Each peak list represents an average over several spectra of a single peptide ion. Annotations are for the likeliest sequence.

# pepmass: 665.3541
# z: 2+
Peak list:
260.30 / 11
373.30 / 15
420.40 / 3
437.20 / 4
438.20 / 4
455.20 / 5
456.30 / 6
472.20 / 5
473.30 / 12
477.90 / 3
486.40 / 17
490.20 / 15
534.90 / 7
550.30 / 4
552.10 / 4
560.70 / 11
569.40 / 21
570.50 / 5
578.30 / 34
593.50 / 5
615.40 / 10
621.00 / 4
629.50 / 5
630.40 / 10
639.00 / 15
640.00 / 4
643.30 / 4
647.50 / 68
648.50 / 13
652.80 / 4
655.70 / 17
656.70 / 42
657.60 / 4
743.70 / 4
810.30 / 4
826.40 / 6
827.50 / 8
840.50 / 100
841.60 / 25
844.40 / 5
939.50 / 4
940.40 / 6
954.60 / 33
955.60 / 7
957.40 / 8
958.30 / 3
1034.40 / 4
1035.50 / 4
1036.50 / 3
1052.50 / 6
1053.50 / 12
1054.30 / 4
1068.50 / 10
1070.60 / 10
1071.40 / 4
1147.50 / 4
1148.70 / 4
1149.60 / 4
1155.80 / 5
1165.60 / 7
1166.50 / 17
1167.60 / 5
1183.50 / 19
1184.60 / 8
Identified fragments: {"260.30": "y2", "373.30": "y3", "486.40": "y4", "615.40": "y5", "840.50": "y7", "954.60": "y8", "477.90": "y8 2+", "1068.50": "y9", "534.90": "y9 2+", "578.30": "y10 2+", "490.20": "b5", "844.40": "b8", "957.40": "b9", "1070.60": "b10", "1183.50": "b11", "472.20": "b5-H2O", "473.30": "b5-NH3", "826.40": "b8-H2O", "939.50": "b9-H2O", "940.40": "b9-NH3", "1052.50": "b10-H2O", "1053.50": "b10-NH3", "1165.60": "b11-H2O", "1166.50": "b11-NH3", "656.70": "precursor-H2O 2+", "841.60": "y7 iso1", "955.60": "y8 iso1", "958.30": "b9 iso1", "1054.30": "b10-NH3 iso1", "1071.40": "b10 iso1", "1167.60": "b11-NH3 iso1", "1184.60": "b11 iso1"}
Peptide: SSSNNPQELLIK (0.99)
Molecular formula: C56H96N16O21
Cleavages seen: 9 of 11
From protein: General negative regulator of transcription subunit 1 (not1, P87112)
Protein positions: 2009-2020
Residues the ladder does not order: P6-Q7

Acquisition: Species sampled: Schizosaccharomyces pombe. Fragmented by CID. Fragments were measured at unit resolution, so match them within 0.5 m/z.